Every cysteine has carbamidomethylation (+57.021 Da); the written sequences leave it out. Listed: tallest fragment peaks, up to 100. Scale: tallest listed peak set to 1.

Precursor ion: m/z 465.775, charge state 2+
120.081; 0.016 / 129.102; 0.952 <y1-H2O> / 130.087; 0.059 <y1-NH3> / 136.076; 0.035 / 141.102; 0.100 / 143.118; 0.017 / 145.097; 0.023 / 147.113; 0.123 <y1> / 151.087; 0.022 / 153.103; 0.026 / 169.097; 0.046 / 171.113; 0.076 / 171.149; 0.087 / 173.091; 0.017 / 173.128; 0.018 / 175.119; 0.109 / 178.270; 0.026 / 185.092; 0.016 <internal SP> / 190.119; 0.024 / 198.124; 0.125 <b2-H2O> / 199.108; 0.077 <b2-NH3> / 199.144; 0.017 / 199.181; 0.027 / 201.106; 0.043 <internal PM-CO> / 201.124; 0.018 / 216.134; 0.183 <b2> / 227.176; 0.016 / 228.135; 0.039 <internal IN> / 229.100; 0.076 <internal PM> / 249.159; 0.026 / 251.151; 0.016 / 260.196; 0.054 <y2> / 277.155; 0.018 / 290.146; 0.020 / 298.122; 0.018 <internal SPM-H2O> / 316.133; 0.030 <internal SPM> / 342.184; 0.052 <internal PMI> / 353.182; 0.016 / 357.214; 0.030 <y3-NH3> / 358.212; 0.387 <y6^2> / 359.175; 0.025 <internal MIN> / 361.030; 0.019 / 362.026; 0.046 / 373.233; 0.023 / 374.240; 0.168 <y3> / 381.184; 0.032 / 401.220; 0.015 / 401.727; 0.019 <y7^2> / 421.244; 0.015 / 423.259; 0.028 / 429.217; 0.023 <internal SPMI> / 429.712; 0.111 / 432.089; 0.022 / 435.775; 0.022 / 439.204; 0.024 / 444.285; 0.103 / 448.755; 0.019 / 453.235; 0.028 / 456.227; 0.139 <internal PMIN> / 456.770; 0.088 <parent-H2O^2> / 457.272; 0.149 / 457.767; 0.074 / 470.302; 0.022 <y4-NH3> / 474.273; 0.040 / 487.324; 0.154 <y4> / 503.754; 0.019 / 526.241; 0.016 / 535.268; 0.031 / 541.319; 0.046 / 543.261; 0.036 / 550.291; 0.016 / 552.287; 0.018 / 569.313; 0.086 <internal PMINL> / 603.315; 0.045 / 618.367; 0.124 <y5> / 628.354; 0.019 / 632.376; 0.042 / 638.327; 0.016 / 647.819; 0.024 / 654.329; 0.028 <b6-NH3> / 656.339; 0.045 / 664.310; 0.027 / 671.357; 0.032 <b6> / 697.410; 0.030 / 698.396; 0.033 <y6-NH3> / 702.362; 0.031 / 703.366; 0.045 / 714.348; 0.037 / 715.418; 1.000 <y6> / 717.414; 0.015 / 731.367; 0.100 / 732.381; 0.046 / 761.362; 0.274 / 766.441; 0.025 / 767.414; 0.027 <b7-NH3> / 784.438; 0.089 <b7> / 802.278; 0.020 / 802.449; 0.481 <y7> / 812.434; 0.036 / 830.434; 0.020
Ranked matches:
1. KSPMINLK (prob. 0.99)
Mods: none
Elemental formula: C41H75N11O11S
Theoretical neutral mass: 929.5368 Da
Bond coverage: 7 of 7
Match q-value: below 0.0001
Observed mass: 929.535 Da
Residues the ladder does not order: none

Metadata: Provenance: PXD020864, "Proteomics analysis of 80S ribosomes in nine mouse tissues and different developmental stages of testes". The biological source of the sample is Mus musculus. Proteins were proteolysed with trypsin. Instrument = Orbitrap Fusion Lumos; fragmentation = HCD.